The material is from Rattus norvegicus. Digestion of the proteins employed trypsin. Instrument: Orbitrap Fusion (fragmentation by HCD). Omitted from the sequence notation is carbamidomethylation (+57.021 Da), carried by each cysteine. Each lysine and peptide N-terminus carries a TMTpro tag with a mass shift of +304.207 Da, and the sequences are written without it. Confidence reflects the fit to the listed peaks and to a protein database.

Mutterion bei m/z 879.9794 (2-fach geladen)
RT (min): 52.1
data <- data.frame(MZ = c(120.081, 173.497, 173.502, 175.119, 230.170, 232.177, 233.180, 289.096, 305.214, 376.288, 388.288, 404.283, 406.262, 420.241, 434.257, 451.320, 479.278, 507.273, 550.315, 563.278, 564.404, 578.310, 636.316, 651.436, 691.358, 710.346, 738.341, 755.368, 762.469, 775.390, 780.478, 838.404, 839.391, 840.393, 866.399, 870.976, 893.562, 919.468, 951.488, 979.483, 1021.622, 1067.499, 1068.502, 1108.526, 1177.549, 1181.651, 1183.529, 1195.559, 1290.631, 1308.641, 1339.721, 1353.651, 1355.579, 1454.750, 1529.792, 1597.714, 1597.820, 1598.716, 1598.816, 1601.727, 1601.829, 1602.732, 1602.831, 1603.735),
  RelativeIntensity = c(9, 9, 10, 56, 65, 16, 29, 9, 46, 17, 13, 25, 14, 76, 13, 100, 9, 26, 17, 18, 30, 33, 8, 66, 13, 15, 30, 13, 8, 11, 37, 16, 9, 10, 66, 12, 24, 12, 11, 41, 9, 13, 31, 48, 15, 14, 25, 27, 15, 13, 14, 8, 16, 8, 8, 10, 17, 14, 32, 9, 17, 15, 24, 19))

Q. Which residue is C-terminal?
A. Lysine, K.

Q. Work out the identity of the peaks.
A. 289.096 (internal CQ), 305.214 (intact tag), 420.241 (b1), 451.320 (y1), 479.278 (a2), 507.273 (b2), 550.315 (a3), 564.404 (y2), 578.310 (b3), 651.436 (y3), 710.346 (a4), 738.341 (b4), 762.469 (y4-H2O), 780.478 (y4), 838.404 (a5), 866.399 (b5), 870.976 (prec-H2O 2+), 893.562 (y5), 951.488 (a6), 979.483 (b6), 1021.622 (y6), 1108.526 (b7), 1177.549 (b8-H2O), 1181.651 (y7), 1195.559 (b8), 1290.631 (b9-H2O), 1308.641 (b9), 1339.721 (y9)

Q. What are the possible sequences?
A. DSACQLESLK (prob. 99%)
Probable second peptide in the scan: VGDDVEFEVSSDR, charge 2, m/z 879.43; its peaks: 175.119 (y1), 563.278 (y5), 691.358 (b4), 839.391 (y7), 919.468 (b6), 1067.499 (y9)